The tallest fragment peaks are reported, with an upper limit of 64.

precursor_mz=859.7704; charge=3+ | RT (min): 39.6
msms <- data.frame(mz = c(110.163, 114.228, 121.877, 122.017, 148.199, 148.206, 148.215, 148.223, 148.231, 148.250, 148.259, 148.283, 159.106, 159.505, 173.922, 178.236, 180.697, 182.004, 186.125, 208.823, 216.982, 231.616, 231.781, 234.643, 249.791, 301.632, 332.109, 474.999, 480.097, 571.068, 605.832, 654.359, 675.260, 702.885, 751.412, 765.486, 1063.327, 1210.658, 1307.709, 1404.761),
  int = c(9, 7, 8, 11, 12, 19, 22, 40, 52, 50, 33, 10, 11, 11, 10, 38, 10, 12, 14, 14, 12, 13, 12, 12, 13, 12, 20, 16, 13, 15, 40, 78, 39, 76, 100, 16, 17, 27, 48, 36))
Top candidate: no confident match

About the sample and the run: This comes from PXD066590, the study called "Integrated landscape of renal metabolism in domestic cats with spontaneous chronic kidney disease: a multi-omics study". This one is from Felis catus. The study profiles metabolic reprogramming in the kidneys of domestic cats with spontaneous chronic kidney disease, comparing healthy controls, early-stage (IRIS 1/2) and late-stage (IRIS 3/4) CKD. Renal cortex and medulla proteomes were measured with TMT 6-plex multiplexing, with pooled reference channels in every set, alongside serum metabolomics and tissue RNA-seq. The sample: material: kidney medulla. Proteins were digested with trypsin. Which instrument? Orbitrap Fusion Lumos.